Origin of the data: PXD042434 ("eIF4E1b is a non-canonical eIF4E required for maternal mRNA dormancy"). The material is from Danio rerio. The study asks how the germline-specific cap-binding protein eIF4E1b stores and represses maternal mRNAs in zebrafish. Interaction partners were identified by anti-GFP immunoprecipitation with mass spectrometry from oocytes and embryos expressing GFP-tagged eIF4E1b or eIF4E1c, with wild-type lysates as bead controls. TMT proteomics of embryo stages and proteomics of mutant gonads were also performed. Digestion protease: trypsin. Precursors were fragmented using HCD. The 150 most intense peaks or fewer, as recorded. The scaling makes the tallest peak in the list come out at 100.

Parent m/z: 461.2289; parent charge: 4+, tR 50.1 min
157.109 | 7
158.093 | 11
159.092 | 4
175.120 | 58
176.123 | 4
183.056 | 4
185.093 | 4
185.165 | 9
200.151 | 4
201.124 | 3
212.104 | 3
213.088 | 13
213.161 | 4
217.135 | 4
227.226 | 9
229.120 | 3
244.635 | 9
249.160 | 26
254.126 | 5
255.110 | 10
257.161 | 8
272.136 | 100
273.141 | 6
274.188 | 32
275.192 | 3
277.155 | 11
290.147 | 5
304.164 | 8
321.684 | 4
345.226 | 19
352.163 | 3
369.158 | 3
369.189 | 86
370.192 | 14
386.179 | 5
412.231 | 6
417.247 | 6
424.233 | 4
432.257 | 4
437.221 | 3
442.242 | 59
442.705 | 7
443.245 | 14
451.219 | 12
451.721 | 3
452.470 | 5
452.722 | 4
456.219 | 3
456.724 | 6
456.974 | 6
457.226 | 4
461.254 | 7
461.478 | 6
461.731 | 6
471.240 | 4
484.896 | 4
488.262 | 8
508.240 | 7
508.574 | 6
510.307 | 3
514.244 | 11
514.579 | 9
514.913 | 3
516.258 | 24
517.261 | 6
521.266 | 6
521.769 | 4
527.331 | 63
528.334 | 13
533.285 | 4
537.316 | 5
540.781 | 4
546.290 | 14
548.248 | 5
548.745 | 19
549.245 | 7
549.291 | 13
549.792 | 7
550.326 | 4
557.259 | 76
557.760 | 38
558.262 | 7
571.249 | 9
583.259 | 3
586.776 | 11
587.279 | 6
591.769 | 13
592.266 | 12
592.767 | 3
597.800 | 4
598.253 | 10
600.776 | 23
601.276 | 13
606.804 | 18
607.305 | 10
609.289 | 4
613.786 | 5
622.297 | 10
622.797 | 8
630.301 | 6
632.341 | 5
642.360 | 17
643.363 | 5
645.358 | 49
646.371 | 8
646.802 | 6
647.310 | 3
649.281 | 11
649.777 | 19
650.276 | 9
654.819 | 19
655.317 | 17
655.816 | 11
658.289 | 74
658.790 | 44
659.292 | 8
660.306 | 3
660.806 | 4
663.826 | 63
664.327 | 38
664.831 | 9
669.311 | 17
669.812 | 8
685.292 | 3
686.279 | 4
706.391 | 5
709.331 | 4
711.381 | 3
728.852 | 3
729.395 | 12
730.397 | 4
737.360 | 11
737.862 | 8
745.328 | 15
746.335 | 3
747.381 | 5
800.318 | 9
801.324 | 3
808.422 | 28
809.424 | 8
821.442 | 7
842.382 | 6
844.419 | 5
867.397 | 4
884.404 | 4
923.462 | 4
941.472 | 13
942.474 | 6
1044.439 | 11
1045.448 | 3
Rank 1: RDPFNDRPDSDLS[Dehydrated]AVR (prob. 75%)
Observed mass: 1840.886 Da
Marked peaks: 272.136 = b2, 369.189 = b3, 557.259 = b9 2+, 658.289 = b11 2+, 527.331 = y5, 663.826 = y12 2+, 175.120 = y1, 658.790 = b11 2+ 13C, 664.327 = y12 2+ 13C, 557.760 = b9 2+ 13C, 274.188 = y2, 516.258 = b4, 600.776 = b10 2+, 654.819 = y12-H2O 2+, 649.777 = b11-NH3 2+, 345.226 = y3, 548.745 = b9-NH3 2+, 606.804 = y11 2+, 642.360 = y6, 655.317 = y12-H2O 2+ 13C, 745.328 = b6, 370.192 = b3 13C, 941.472 = y9, 213.088 = int DP, 549.291 = y10 2+, 591.769 = b10-H2O 2+, 528.334 = y5 13C, 601.276 = b10 2+ 13C, 592.266 = b10-H2O 2+ 13C, 729.395 = y7, 451.219 = b7 2+, 158.093 = y1-NH3, 655.816 = y12-H2O 2+ 13C2, 737.360 = y13 2+, 649.281 = b11-H2O 2+, 255.110 = b2-NH3, 607.305 = y11 2+ 13C, 650.276 = b11-NH3 2+ 13C, 664.831 = y12 2+ 13C2, 659.292 = b11 2+ 13C2, 257.161 = y2-NH3, 737.862 = y13 2+ 13C, 488.262 = a4, 549.792 = y10 2+ 13C, 558.262 = b9 2+ 13C2, 549.245 = b9-NH3 2+ 13C, 442.705 = b7-NH3 2+, 157.109 = y1-H2O, 273.141 = b2 13C, 517.261 = b4 13C, 630.301 = b5, 456.974 = parent-NH3 4+, 942.474 = y9 13C, 456.724 = parent-H2O 4+, 643.363 = y6 13C, 254.126 = b2-H2O, 548.248 = b9-H2O 2+, 386.179 = int NDR, 844.419 = y8, 185.093 = int DP-CO, 730.397 = y7 13C, 597.800 = y11-H2O 2+, 540.781 = y10-NH3 2+, 471.240 = y9 2+, 884.404 = b7-NH3, 321.684 = y6 2+, 923.462 = y9-H2O, 457.226 = parent-NH3 4+ 13C, 176.123 = y1 13C, 201.124 = int DL-CO, 275.192 = y2 13C, 510.307 = y5-NH3, 451.721 = b7 2+ 13C, 728.852 = y13-NH3 2+, 352.163 = b3-NH3, 456.219 = int RPDS, 746.335 = b6 13C, 592.767 = b10-H2O 2+ 13C2, 711.381 = y7-H2O, 229.120 = int DL